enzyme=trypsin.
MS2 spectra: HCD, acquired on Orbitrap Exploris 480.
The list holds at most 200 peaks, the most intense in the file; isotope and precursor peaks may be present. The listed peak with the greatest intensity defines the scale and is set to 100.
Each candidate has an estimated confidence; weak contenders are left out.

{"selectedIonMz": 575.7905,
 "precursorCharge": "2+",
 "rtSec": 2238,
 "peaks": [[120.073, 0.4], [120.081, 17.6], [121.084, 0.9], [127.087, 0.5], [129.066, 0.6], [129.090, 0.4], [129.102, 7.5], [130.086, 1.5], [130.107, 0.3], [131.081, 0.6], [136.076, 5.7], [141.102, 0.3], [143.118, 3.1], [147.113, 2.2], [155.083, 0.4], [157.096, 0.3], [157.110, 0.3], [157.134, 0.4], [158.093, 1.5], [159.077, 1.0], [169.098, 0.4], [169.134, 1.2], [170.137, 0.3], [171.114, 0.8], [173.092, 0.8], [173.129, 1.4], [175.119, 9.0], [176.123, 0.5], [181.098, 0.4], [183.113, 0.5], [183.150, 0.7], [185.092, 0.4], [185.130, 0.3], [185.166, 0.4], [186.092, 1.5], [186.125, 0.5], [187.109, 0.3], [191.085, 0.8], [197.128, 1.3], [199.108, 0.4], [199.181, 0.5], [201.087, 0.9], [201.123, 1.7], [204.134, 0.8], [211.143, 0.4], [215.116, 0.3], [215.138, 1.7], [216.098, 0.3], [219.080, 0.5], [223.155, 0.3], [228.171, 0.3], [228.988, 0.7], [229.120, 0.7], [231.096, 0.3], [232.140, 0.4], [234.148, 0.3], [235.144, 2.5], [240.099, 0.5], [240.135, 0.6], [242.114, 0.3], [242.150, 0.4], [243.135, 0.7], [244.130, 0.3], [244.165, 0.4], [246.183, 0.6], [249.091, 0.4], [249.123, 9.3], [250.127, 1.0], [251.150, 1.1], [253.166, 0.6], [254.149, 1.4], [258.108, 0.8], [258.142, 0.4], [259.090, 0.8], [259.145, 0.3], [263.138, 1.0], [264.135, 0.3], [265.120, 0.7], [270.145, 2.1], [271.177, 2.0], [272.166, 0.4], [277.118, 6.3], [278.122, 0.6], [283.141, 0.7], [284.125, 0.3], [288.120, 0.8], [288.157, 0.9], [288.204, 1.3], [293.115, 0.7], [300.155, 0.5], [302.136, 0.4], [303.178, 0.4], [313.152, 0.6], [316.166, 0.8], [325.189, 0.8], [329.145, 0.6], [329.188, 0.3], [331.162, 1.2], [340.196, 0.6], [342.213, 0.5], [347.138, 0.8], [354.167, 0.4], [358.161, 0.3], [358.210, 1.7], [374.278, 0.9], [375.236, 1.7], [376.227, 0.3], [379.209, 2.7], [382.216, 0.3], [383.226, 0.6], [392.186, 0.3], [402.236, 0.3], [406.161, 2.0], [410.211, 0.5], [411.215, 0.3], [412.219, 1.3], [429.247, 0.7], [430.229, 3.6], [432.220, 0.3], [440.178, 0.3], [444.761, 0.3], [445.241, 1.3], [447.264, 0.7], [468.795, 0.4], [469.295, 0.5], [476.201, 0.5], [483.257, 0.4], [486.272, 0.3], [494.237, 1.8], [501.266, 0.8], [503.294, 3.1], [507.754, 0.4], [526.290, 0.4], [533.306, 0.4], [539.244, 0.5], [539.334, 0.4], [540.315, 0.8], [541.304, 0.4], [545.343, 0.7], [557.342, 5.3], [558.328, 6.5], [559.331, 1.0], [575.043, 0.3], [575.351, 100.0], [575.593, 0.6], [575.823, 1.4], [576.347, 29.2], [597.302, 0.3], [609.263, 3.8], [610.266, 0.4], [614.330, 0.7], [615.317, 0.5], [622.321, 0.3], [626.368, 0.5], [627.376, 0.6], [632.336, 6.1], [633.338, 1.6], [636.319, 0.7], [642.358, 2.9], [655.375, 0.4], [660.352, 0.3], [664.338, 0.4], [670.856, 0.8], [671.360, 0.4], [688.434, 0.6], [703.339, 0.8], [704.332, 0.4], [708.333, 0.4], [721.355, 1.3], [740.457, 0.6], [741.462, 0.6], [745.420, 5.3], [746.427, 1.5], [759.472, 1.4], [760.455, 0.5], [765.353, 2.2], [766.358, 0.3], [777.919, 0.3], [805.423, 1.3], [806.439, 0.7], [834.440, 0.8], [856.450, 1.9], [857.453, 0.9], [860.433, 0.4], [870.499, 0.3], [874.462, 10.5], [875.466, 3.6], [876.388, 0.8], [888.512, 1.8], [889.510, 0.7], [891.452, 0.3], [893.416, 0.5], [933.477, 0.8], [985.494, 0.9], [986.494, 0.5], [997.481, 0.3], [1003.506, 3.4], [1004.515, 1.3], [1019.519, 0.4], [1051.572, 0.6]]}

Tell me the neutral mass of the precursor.
Applying (m/z − 1.00728) × 2 yields 1149.566 Da.

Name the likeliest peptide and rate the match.
FEEIEQSLR
Chance of being right: 99%
Lower-ranked matches: none close

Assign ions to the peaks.
120.081 [Imm-F], 874.462 [y7], 249.123 [a2], 175.119 [y1], 277.118 [b2], 632.336 [y5], 745.420 [y6], 875.466 [y7 13C], 1003.506 [y8], 503.294 [y4], 271.177 [y2-NH3], 406.161 [b3], 856.450 [y7-H2O], 358.210 [y3-NH3], 201.123 [internal-SL], 215.138 [internal-EI-CO], 375.236 [y3], 633.338 [y5 13C], 746.427 [y6 13C], 158.093 [y1-NH3], 173.129 [internal-SL-CO], 1004.515 [y8 13C], 288.204 [y2], 250.127 [a2 13C], 985.494 [y8-H2O], 857.453 [y7-H2O 13C], 121.084 [Imm-F 13C], 259.090 [internal-EE], 258.108 [internal-EQ], 243.135 [internal-EI], 614.330 [y5-H2O], 278.122 [b2 13C], 240.099 [internal-EQ-H2O], 183.113 [internal-SL-H2O], 986.494 [y8-H2O 13C], 176.123 [y1 13C], 157.110 [y1-H2O], 231.096 [internal-EE-CO], 216.098 [internal-QS], 486.272 [y4-NH3]